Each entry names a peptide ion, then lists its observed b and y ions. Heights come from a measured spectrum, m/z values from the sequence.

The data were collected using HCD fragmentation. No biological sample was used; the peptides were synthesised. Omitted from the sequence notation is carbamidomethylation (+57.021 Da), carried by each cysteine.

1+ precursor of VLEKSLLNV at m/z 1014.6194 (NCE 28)
213.160	18	b2
232.129	3	y2
342.202	17	b3
470.297	21	b4
557.329	37	b5
670.413	59	b6
673.424	22	y6
783.497	100	b7
802.467	17	y7
897.540	33	b8
915.551	11	y8

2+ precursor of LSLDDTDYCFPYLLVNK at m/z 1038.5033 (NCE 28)
147.113	9	y1
201.123	28	b2
261.156	73	y2
314.207	3	b3
360.224	68	y3
429.234	22	b4
473.308	63	y4
544.261	16	b5
586.392	27	y5
645.309	9	b6
749.456	6	y6
760.336	19	b7
846.508	100	y7
923.399	9	b8
938.445	3	y15++
993.577	48	y8
1083.430	8	b9
1153.607	55	y9
1230.498	6	b10
1316.671	36	y10
1431.698	32	y11
1532.745	15	y12
1647.772	12	y13
1762.799	9	y14

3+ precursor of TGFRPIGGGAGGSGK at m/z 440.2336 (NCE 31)
147.113	52	y1
159.076	30	b2
204.134	21	y2
238.627	7	y6++
280.153	14	b5++
291.166	13	y3
348.188	11	y4
405.209	57	y5
462.246	15	b4
476.246	14	y6
507.278	24	y12++
533.268	17	y7
580.812	65	y13++
590.289	8	y8
609.323	100	y14++
647.311	32	y9
729.404	6	b7
843.447	16	b9
857.448	9	y11

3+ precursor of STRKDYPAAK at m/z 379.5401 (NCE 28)
147.113	57	y1
193.624	46	y4++
218.150	31	y2
289.187	32	y3
294.659	66	b5++
376.190	46	b6++
386.240	100	y4
460.235	21	b8++
474.767	13	y8++
495.754	15	b9++
525.291	15	y9++
549.303	17	y5
588.310	64	b5
664.330	9	y6
751.373	33	b6

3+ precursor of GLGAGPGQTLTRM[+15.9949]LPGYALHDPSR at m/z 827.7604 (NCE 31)
171.113	15	b2
175.119	7	y1
228.134	39	b3
299.171	9	b4
306.148	9	y5++
356.193	10	b5
359.204	100	y3
362.690	3	y6++
398.209	3	y7++
453.246	2	b6
474.231	10	y4
479.741	6	y8++
555.307	2	b12++
556.778	28	y10++
611.290	18	y5
613.320	4	y11++
628.824	6	b13++
638.326	2	b8
685.366	3	b14++
724.374	12	y6
733.893	1	b15++
739.373	2	b9
762.404	2	b16++
764.888	3	y13++
795.411	13	y7
815.412	4	y14++
843.935	2	b17++
852.457	2	b10
871.954	7	y15++
879.454	2	b18++
922.478	85	y16++
958.474	5	y8
986.507	5	y17++
1015.018	5	y18++
1015.496	13	y9
1062.039	5	b21++
1063.544	30	y19++
1092.055	28	y20++
1112.548	38	y10
1127.573	4	y21++
1156.084	15	y22++
1225.632	2	y11
1369.726	5	b14

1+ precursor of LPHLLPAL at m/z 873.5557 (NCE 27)
211.144	4	b2
300.192	6	y3
348.203	23	b3
413.276	8	y4
461.287	62	b4
574.371	100	b5
663.419	22	y6
671.424	3	b6
742.461	5	b7
760.472	6	y7

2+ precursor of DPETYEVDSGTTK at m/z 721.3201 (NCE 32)
147.113	6	y1
213.087	72	b2
248.160	17	y2
342.130	73	b3
349.208	9	y3
406.230	18	y4
443.177	42	b4
493.262	61	y5
500.235	2	y9++
606.241	7	b5
608.289	55	y6
663.807	15	y12++
707.357	56	y7
735.283	12	b6
834.352	4	b7
836.400	83	y8
949.379	1	b8
999.463	100	y9
1100.511	81	y10
1229.553	25	y11